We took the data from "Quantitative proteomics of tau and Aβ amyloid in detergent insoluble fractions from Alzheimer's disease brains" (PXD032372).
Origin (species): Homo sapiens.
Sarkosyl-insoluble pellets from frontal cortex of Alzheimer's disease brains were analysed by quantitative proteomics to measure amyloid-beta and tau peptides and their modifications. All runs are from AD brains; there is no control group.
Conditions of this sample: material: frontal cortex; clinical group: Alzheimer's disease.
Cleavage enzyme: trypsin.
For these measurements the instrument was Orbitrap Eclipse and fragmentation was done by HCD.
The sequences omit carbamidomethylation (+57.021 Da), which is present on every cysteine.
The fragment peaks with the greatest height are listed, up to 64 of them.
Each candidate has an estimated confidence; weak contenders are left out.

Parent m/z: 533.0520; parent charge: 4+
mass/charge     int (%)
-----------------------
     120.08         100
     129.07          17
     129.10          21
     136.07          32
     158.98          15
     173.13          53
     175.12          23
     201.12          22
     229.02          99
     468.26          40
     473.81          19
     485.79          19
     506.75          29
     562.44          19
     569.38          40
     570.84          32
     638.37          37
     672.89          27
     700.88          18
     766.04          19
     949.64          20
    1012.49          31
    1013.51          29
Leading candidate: RDPVLGFGFVAGSEKPVVVR
Chance of being right: 90%
Modifications: none
Formula: C98H157N27O26
Precursor error: -0.2 ppm
Intensity explained: 44%
Source protein: FERM and PDZ domain-containing protein 4 (FRMPD4, Q14CM0)
Residues: 83-102
Residues the ladder does not order: R1-V4, L5-G6, G8-F9, V10-A11, G12-K15, P16-V19
Fragment matches:
175.12,y1
569.38,y5
485.79,y9²⁺
570.84,y11²⁺
672.89,y13²⁺
468.26,b4
638.37,b6
129.07,int AG
120.08,F immonium